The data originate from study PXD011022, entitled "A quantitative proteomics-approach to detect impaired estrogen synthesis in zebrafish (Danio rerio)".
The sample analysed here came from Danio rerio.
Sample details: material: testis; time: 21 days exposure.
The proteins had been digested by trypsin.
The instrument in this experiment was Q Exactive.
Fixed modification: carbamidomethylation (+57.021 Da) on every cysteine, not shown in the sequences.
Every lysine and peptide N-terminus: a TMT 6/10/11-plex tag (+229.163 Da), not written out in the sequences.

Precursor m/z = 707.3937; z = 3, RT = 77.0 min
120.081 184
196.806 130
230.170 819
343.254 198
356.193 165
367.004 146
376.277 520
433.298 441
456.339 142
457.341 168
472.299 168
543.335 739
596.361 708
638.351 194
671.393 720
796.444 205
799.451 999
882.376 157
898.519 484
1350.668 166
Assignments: {"230.170": "tag ion", "356.193": "internal QQV", "376.277": "y1+", "433.298": "y2+", "472.299": "b2+", "543.335": "b3+", "596.361": "y3+", "671.393": "b4+", "796.444": "y5+", "799.451": "b5+", "898.519": "b6+"}
Possible peptides:
#1 ELAQQVQQVAAEYGK | near certain
Mass error: -4.1 ppm
Share of listed intensity explained: 80%
Taxon: Danio rerio
Residues whose order the peaks leave open: E1-L2, Q7-A10, A11-E12